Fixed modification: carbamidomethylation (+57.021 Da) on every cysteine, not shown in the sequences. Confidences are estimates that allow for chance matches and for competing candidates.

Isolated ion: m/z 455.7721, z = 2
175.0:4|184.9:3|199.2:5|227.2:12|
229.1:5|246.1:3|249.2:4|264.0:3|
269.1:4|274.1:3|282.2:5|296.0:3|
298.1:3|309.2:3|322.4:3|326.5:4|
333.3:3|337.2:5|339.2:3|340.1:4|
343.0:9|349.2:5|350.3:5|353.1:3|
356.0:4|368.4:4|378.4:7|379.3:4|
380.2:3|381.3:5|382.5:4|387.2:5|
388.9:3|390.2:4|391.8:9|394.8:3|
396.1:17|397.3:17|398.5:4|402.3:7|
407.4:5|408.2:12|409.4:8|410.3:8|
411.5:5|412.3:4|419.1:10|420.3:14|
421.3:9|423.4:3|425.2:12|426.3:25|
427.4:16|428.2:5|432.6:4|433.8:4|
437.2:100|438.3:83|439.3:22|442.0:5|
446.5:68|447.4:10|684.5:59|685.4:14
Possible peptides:
1. SPPK[+15.9949]KP[+15.9949]PK, about even, 40%
2. SPPK[+15.9949]KPP[+15.9949]K, less likely, 25%
3. another sequence or form, less likely, 35%
Same sequence; the site is what is uncertain.
Fragment ions (first sequence):
282.2: b3+
426.3: b4+
227.2: y2-NH3+
408.2: b4-H2O+
446.5: parent-H2O++

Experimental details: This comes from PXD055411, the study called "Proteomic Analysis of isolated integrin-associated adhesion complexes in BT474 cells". Source organism: Homo sapiens. MS instrument: LTQ FT. Expect fragment mass errors of up to 0.5 m/z.